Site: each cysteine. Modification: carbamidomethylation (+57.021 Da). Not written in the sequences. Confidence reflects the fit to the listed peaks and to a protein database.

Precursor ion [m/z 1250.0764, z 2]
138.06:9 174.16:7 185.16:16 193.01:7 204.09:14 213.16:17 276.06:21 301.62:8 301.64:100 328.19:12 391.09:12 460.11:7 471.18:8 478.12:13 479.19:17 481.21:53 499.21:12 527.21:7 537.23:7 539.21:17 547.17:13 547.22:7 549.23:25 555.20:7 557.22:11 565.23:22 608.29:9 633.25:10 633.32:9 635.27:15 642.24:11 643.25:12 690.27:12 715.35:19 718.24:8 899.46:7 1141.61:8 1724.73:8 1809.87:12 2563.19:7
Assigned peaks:
m/z 715.35: y6
m/z 1141.61: y10
m/z 1809.87: y17
m/z 213.16: b2
m/z 328.19: b3
m/z 690.27: b6
m/z 185.16: a2
Likeliest peptide: IVDCDSPEANDAALEALHFINAN (0.90)
Elemental formula: C106H163N29O39S | Calculated monoisotopic mass: 2498.1384 Da | Mass error: -0.0 ppm | Bond coverage: 5 of 22

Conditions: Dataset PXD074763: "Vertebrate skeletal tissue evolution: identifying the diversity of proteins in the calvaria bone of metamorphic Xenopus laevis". organism=Xenopus laevis. The digest was prepared with trypsin. Acquired on Q Exactive HF-X. The peak lists were processed by MaxQuant, which moves fragments of known charge to their 1+ m/z.